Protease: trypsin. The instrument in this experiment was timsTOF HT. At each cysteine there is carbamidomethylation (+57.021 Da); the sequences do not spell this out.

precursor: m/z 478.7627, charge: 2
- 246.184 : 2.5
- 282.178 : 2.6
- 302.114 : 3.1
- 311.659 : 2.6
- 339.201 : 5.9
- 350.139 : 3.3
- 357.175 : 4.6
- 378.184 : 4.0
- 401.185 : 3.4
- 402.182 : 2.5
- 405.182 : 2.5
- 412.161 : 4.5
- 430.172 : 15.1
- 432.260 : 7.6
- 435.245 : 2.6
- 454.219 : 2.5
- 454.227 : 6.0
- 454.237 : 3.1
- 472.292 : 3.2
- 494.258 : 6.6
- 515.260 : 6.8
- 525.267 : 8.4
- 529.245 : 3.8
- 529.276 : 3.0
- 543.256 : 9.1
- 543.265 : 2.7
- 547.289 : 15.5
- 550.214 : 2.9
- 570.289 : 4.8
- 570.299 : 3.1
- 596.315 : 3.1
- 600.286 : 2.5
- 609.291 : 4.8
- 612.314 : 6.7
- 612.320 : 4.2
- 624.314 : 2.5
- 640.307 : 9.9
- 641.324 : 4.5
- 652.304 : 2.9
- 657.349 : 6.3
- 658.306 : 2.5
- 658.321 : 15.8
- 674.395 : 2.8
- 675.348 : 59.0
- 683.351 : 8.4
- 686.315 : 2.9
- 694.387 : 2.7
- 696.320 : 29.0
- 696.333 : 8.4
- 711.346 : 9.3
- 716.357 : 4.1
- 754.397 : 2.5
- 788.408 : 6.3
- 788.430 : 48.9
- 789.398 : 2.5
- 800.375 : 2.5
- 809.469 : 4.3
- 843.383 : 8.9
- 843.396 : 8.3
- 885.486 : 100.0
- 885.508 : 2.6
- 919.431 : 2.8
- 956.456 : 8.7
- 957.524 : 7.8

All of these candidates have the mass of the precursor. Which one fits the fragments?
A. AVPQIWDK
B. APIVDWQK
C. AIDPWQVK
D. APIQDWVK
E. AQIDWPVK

The peptide is APIQDWVK (D).

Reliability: 99%
Fragment ions: 246.184 (y2); 282.178 (b3); 302.114 (DW internal); 339.201 (PIQ internal); 357.175 (IQD internal); 401.185 (DWV internal); 430.172 (QDW internal); 432.260 (y3); 454.227 (PIQD internal); 525.267 (b5); 529.276 (y4-H2O); 543.256 (IQDW internal); 547.289 (y4); 640.307 (PIQDW internal); 658.321 (y5-NH3); 675.348 (y5); 683.351 (a6); 711.346 (b6); 788.430 (y6); 885.486 (y7)